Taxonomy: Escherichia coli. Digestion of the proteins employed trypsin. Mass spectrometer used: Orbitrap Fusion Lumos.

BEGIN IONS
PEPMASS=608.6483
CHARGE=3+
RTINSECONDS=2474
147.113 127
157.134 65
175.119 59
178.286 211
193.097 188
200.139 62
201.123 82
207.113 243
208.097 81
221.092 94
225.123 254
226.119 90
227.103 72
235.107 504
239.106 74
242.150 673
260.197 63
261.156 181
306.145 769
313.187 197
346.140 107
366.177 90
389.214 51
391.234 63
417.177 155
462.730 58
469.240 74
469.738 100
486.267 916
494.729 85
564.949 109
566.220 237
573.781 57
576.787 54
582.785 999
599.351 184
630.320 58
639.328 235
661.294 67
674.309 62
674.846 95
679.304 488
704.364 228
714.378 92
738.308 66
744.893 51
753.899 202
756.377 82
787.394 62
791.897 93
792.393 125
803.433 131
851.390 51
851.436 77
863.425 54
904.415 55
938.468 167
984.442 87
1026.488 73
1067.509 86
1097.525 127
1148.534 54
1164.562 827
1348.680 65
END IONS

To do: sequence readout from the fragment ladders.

From precursor m/z 608.6483 and charge 3+, the neutral mass comes to 1822.923 Da.

y series, read from the C-terminus, starting from water plus a proton (19.018):
y1 147.113: +128.095 = K
y2 261.156: +114.043 = N
y3 389.214: +128.058 = Q
y4 486.267: +97.053 = P
y5 599.351: +113.084 = L/I
y6 714.378: +115.027 = D
y7 851.436: +137.058 = H
y8 938.468: +87.032 = S
y9 1067.509: +129.041 = E
y10 1164.562: +97.053 = P
y12 1348.680: +184.118 = tentatively A + L/I, order unknown
MH+ - last y ion: 475.25 = an unresolved gap

Series: b; read from: N-terminus; start: a proton (1.007):
b2 242.150: +241.143 = tentatively L/I + Q, order unknown
b3 313.187: +71.037 = A

b 313.187 plus y 1348.680 differs from the neutral mass plus two protons by 163.07 = Y

What the steps support is [241.143]AY[184.118]PESHDLPQNK; they leave the rest open. Mass does not tell L from I, so L stands for either.

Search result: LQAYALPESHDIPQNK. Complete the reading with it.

241.143: LQ, 241.143 by calculation
184.118: AL, 184.121 by calculation
Peptide mass: 1822.921 Da (calculated).

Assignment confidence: near certain
Ion assignments: y1 at 147.113; int AY-CO at 207.113; b2-NH3 at 225.123; int PQ at 226.119; int PE at 227.103; int AY at 235.107; b2 at 242.150; y2 at 261.156; int AYA at 306.145; b3 at 313.187; int HDI at 366.177; y3 at 389.214; y4-NH3 at 469.240; y8++ at 469.738; y4 at 486.267; int PESHD at 566.220; y10-H2O++ at 573.781; y10++ at 582.785; y5 at 599.351; y11-H2O++ at 630.320; y11++ at 639.328; y12++ at 674.846; int PESHDI at 679.304; y6 at 714.378; y13++ at 756.377; y14++ at 791.897; y14++ isotope at 792.393; y7 at 851.436; y8 at 938.468; y9 at 1067.509; y10 at 1164.562; y12 at 1348.680